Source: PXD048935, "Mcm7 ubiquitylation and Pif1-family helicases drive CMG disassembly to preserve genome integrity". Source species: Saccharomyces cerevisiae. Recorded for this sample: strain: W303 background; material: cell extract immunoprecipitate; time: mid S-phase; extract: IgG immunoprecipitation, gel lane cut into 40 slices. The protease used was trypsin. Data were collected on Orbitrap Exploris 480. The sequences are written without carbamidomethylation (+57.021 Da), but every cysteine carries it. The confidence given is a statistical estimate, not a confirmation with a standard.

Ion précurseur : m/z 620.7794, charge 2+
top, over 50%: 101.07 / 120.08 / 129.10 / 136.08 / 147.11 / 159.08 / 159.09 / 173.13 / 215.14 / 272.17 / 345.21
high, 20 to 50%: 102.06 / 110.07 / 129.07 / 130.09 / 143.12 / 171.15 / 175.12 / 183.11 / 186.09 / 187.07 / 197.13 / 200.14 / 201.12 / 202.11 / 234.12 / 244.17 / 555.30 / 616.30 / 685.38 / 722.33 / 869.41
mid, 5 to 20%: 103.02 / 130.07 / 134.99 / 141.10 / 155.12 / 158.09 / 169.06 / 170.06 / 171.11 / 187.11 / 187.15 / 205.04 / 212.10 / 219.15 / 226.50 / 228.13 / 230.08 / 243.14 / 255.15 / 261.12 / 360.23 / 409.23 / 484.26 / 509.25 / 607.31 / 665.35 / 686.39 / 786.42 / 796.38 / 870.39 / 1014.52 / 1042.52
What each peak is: 147.11 is y1; 345.21 is y3; 607.31 is y5; 722.33 is y6; 869.41 is y7; 187.07 is b2; 129.10 is y1-H2O; 130.09 is y1-NH3; 169.06 is b2-H2O; 159.08 is a2; 101.07 is imm(Q); 120.08 is imm(F)
Possible peptides:
#1 DAGQFDFDPTK - 99%
Chemical formula: C55H77N13O20
Calculated mass: 1239.5408 Da
Error: +2.8 ppm
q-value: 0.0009
Order taken from the database: D1-A2, G3-Q4, F7-D8, P9-T10